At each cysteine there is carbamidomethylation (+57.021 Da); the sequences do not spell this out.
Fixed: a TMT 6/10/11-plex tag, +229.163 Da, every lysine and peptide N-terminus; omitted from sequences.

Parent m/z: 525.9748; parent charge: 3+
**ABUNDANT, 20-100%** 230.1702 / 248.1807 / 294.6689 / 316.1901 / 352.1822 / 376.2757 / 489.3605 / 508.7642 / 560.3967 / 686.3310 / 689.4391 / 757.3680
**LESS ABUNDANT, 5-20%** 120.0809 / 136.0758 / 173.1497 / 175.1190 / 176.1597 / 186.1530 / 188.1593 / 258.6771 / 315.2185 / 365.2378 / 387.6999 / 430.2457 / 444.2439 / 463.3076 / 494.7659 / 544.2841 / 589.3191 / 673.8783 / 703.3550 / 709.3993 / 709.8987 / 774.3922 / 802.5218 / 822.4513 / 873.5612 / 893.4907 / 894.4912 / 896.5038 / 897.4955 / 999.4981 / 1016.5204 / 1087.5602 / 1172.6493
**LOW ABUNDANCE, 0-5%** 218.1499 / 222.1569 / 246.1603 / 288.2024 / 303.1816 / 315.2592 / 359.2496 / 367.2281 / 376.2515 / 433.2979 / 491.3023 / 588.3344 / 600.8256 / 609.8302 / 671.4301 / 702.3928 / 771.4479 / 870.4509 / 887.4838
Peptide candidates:
- SRDDALEAIK, probability 99%
Modifications: only the fixed ones | Molecular formula: C62[13C]8H120N16[15N]2O22 | Calculated mass: 1574.9034 Da | Precursor error: -0.5 ppm | Cleavages seen: 7 of 9 | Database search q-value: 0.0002 | Source protein: Synergin gamma (SYNRG, Q9UMZ2) | Position in protein: 164-173 | Measured neutral mass: 1574.903 Da | Stretches of unproven order: S1-D3
Peak labels:
whole tag	230.1702
b3²⁺	294.6689
b4²⁺	352.1822
y1-NH3	359.2496
y1	376.2757
b5²⁺	387.6999
b6²⁺	444.2439
y2	489.3605
b7²⁺	508.7642
b8²⁺	544.2841
y3	560.3967
b3	588.3344
b9²⁺	600.8256
y4-H2O	671.4301
b4-NH3	686.3310
y4	689.4391
b4	703.3550
b5-NH3	757.3680
b5	774.3922
y5	802.5218
b6-NH3	870.4509
y6	873.5612
b6	887.4838
b7-NH3	999.4981
b7	1016.5204
b8	1087.5602

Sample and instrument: Organism: Homo sapiens. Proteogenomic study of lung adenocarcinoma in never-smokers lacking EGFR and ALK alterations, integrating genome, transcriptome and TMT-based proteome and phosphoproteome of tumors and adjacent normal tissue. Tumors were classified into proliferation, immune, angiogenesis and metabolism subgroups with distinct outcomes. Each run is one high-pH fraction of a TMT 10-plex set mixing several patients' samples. Conditions of this sample: material: lung tissue; clinical group: never-smoker lung adenocarcinoma without EGFR or ALK alteration; extract: tryptic peptides, high-pH reversed-phase fraction, global proteome; fraction: 4. Digestion: trypsin. Tandem mass spectra were obtained on Q Exactive by means of HCD fragmentation.